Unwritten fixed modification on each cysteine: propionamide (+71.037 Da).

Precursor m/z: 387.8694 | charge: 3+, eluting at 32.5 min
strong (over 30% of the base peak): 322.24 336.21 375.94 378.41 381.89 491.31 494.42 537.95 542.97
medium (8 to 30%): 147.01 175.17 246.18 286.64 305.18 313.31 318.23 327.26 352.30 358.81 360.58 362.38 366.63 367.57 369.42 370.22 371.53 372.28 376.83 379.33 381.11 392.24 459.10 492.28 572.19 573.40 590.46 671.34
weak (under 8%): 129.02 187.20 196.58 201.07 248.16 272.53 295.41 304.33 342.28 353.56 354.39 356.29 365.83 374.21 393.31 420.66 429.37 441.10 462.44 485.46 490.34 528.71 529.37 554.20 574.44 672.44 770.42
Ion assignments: 494.42 [y9^2], 491.31 [y5], 322.24 [b3], 381.89 [precursor-18^3], 336.21 [b6^2], 537.95 [y10^2], 671.34 [b6], 327.26 [b6-18^2], 492.28 [y5+i], 246.18 [y5^2], 590.46 [y6], 352.30 [y7^2], 305.18 [y3], 573.40 [y6-17], 175.17 [b2], 392.24 [y4], 147.01 [y1 or a2], 459.10 [b4], 572.19 [b5], 286.64 [b5^2], 374.21 [y4-18], 441.10 [b4-18], 672.44 [b6+i], 574.44 [y6-17+i], 429.37 [b8^2], 770.42 [b7], 393.31 [y4+i], 248.16 [y2]
Ranking:
#1 SSM(+15.99)HLVVSGTK (prob. 99%)
Mods: oxidation on M3
Explained intensity: 62%
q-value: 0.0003
Precursor neutral mass: 1160.586 Da
Order taken from the database: T10-K11

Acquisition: The sample was obtained from Clostridioides difficile 630. Sample conditions: strain: 630Δerm; material: cells; extract: cytosolic protein fraction; medium: brain heart infusion (BHI) complex medium; time: late exponential phase; internal standard: 15N-labelled cells grown on 15N-CDCM. Protease: trypsin. Instrument: LTQ Orbitrap Velos, CID. Fragment tolerance: 0.5 m/z.